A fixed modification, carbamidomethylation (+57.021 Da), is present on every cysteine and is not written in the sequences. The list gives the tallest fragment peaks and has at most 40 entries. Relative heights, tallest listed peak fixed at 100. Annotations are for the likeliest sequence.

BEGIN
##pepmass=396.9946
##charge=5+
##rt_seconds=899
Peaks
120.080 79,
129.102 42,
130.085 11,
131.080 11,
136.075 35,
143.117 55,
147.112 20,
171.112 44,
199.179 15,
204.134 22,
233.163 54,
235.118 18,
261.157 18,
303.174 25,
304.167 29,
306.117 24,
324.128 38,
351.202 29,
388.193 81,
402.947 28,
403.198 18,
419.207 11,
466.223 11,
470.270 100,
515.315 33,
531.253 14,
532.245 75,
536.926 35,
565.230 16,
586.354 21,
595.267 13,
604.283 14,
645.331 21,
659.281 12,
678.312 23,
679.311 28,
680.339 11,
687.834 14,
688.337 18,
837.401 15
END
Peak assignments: 147.112 is y1 +K, 204.134 is y2 +G, 351.202 is y3 +F, 466.223 is y4 +D, 595.267 is y5 +E, 837.401 is y7 +NK, 419.207 is y7²⁺, 687.834 is y12²⁺, 536.926 is y14³⁺ +PH, 604.283 is y16³⁺ +SD, 171.112 is b2 +VA, 129.102 is y1-H2O, 130.085 is y1-NH3, 679.311 is y12-NH3²⁺, 143.117 is a2, 659.281 is int(PHHASE), 120.080 is F immonium, 688.337 is y12²⁺ M+1
Peptide: VASDPHHASEINKEDFGK, 0.99
Molecular formula: C85H129N25O30; Mass error: +1.5 ppm; Intensity explained: 40%; Bonds covered: 9 of 17; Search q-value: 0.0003; Measured neutral mass: 1979.937 Da

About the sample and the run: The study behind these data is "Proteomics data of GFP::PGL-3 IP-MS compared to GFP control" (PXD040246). Sampled organism(s): Caenorhabditis elegans. Recorded for this sample: material: embryos; treatment: heat stress (26 °C); extract: GFP-Trap immunoprecipitation. Cleaved with trypsin. Peptides were fragmented with HCD and the spectra were recorded on Orbitrap Exploris 480.